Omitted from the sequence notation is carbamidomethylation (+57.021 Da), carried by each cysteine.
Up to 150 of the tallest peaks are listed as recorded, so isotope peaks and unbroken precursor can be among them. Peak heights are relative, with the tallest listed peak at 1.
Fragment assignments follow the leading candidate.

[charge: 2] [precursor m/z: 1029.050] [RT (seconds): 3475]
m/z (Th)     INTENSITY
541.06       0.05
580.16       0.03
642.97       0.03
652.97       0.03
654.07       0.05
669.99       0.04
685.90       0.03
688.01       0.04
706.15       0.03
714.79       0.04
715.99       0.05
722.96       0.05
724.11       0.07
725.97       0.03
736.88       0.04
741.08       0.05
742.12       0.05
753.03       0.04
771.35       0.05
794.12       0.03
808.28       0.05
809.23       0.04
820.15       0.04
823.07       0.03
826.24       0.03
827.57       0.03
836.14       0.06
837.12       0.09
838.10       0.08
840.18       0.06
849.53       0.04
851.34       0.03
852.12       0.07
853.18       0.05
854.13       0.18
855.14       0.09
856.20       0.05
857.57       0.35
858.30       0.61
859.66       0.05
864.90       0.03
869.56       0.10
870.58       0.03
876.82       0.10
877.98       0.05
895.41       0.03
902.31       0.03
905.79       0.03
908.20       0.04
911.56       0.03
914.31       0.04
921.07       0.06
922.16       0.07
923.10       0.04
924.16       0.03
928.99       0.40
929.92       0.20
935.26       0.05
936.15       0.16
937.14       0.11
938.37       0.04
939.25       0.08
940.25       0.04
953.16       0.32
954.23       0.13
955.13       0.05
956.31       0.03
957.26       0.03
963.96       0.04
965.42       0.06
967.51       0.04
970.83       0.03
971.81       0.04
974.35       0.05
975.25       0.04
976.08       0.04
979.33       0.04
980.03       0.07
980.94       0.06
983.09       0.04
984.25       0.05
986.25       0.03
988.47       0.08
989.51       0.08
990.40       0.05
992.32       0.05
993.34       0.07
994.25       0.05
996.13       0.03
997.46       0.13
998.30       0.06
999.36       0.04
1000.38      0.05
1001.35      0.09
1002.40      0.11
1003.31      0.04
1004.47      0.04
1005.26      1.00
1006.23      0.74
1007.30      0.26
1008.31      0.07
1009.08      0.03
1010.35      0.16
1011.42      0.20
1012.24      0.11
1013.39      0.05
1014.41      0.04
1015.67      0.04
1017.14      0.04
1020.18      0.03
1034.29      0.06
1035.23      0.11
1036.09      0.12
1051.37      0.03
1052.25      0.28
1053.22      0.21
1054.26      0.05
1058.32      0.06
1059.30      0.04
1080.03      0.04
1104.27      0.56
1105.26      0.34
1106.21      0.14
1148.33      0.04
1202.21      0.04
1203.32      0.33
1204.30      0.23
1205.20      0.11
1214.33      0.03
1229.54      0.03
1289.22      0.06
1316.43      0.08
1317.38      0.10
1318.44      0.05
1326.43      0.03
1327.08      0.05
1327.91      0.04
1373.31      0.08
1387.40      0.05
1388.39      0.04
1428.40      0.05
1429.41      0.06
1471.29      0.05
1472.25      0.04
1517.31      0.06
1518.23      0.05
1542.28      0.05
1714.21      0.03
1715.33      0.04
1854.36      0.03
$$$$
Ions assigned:
m/z 541.06: b5
m/z 580.16: y5
m/z 652.97: b6-NH3
m/z 669.99: b6
m/z 722.96: b7-H2O
m/z 724.11: b7-NH3
m/z 741.08: b7
m/z 826.24: a8
m/z 836.14: b8-H2O
m/z 837.12: b8-NH3
m/z 854.13: b8
m/z 855.14: b8 13C
m/z 908.20: y8
m/z 928.99: y17²⁺
m/z 935.26: b9-H2O
m/z 936.15: b9-NH3
m/z 937.14: b9-NH3 13C
m/z 953.16: b9
m/z 954.23: b9 13C
m/z 1005.26: y9
m/z 1006.23: y9 13C
m/z 1034.29: b10-H2O
m/z 1035.23: b10-NH3
m/z 1052.25: b10
m/z 1053.22: b10 13C
m/z 1104.27: y10
m/z 1105.26: y10 13C
m/z 1203.32: y11
m/z 1204.30: y11 13C
m/z 1316.43: y12
Best hit: LSPENEAIVVPTQVNYVGK (0.90)
Mods: none
Calculated mass: 2056.0841 Da
Neutral mass: 2056.085 Da
Stretches of unproven order: L1-S2, P3-N5, T12-V14, N15-K19

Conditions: The protein sample was treated with trypsin for digestion. Method used for fragmentation: CID. MS2 resolution: low (0.5 m/z tolerance).